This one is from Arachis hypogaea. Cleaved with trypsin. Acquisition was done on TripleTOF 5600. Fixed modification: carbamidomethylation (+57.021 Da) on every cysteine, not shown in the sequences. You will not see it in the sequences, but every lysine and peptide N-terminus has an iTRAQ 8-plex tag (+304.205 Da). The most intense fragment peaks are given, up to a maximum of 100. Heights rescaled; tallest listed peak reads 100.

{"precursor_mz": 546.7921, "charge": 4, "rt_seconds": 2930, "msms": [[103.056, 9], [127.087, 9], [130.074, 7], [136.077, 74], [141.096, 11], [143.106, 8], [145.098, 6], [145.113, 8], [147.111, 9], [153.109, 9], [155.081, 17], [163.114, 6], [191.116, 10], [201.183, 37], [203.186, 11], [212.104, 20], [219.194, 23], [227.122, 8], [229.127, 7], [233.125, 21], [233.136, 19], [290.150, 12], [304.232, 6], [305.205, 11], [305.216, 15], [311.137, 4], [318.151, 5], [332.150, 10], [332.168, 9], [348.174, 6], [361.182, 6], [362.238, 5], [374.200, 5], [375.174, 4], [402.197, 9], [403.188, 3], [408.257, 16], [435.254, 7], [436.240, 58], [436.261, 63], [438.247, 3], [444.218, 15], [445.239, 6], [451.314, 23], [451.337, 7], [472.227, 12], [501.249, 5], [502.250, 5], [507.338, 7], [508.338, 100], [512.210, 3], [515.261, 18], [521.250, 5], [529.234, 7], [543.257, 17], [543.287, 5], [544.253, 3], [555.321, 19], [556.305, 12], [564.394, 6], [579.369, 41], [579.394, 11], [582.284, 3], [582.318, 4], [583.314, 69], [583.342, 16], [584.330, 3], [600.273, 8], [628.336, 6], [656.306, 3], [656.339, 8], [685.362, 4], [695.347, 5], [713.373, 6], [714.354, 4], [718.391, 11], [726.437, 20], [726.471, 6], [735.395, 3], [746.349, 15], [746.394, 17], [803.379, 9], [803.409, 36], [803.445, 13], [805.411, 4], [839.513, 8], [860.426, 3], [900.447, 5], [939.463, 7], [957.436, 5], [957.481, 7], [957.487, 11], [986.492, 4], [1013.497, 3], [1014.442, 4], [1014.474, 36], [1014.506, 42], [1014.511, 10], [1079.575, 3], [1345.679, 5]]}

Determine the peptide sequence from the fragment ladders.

Charge 4+ and m/z 546.7921 put the neutral mass of the precursor at 2183.139 Da.

The y ladder begins at 19.018 (water plus a proton) and is read from the C-terminus:
y1 451.314: +432.296 = K(+304.21)
y2 508.338: +57.024 = G
y3 579.369: +71.031 = A
y4 726.437: +147.068 = F
y5 839.513: +113.076 = L/I
Remaining mass between the last y ion and MH+: 1344.63 = a gap of unknown composition

The b ions, taken from the N-terminus, build up from a proton (1.007):
b1 436.261: +435.254 = M with the terminal +304.21
b2 583.314: +147.053 = F
b3 746.394: +163.080 = Y
b4 803.409: +57.015 = G
b5 900.447: +97.038 = P
b6 957.481: +57.034 = G
b7 1014.506: +57.025 = G
b? 1345.679: +331.173 = a gap of unknown composition

These singly charged ions give only part of the sequence: MFYGPGG[331.173]LFAGK. Read L as L or I.

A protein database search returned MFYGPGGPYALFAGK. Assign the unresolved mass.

PYA accounts for the 331.173 gap (calc. 331.153).
Whole peptide: calculated 2183.170 Da, measured 2183.139.

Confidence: 0.99
Peak labels: 508.338 y2, 136.077 imm Y, 583.314 b2, 436.261 b1, 1014.506 b7, 579.369 y3, 803.409 b4, 451.314 y1, 726.437 y4, 212.104 internal GPG, 555.321 a2, 155.081 internal GP, 746.394 b3, 543.257 internal PGGPYA, 408.257 a1, 718.391 a3, 127.087 internal GP-CO, 839.513 y5, 939.463 b6-H2O, 957.481 b6, 900.447 b5, 1345.679 b10, 311.137 internal FY